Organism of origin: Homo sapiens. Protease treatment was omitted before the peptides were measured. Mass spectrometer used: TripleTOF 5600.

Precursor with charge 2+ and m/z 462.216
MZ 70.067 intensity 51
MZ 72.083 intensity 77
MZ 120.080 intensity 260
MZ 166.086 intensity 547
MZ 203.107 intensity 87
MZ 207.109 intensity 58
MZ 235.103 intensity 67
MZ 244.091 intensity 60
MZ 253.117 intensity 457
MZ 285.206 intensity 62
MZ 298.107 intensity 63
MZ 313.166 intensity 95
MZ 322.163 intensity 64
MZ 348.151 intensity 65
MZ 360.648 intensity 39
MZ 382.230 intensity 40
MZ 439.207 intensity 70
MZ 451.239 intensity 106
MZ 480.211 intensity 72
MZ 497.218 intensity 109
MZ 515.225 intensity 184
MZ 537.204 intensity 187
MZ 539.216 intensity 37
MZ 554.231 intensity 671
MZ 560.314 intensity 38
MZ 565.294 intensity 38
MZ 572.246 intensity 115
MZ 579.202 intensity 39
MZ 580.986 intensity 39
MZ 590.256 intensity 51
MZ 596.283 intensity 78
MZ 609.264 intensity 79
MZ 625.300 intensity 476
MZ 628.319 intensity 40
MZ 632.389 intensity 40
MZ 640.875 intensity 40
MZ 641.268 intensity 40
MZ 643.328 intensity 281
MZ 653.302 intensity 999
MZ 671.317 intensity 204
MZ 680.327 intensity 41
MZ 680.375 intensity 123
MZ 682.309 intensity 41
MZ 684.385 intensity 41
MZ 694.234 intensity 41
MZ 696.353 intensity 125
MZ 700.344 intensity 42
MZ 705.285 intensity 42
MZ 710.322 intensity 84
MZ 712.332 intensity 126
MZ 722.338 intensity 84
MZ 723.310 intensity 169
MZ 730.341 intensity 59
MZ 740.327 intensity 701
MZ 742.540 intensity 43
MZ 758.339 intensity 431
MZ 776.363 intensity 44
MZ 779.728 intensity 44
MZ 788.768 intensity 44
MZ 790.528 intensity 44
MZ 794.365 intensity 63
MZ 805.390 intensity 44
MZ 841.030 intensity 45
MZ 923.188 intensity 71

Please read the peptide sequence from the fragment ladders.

Neutral mass 922.417 Da (precursor m/z 462.216, 2+).

y ladder, read from the C-terminal end, beginning with water plus a proton (19.018):
y1 166.086: +147.068 = F
y2 253.117: +87.031 = S
y(n) 680.327: +427.210 = an unread stretch
y(n) 794.365: +114.038 = N
Final y -> MH+: 129.06 = E

Take a proton (1.007) as the start and read the b series from the N-terminus:
b2 244.091: +243.084 = a gap, perhaps D + Q, or E + N, or G + W
b4 515.225: +271.134 = a gap, perhaps D + R
b5 572.246: +57.021 = G
b6 671.317: +99.071 = V
b7 758.339: +87.022 = S
MH+ - H2O - last b ion: 147.08 = F

That gives EN[gap 271.134]GVSF; these steps do not settle the rest.

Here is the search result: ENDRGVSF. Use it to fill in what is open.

DR accounts for the 271.134 gap (calc. 271.128).
Calculated mass 922.414 Da; observed 922.417 Da.

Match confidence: very strong
Matched peaks: immonium V = 72.083; immonium F = 120.080; y1 = 166.086; b2 = 244.091; y2 = 253.117; b4-H2O = 497.218; b4 = 515.225; b5-H2O = 554.231; b5 = 572.246; b6-H2O = 653.302; b6 = 671.317; y6 = 680.327; a7 = 730.341; b7-H2O = 740.327; b7 = 758.339; y7-H2O = 776.363; y7 = 794.365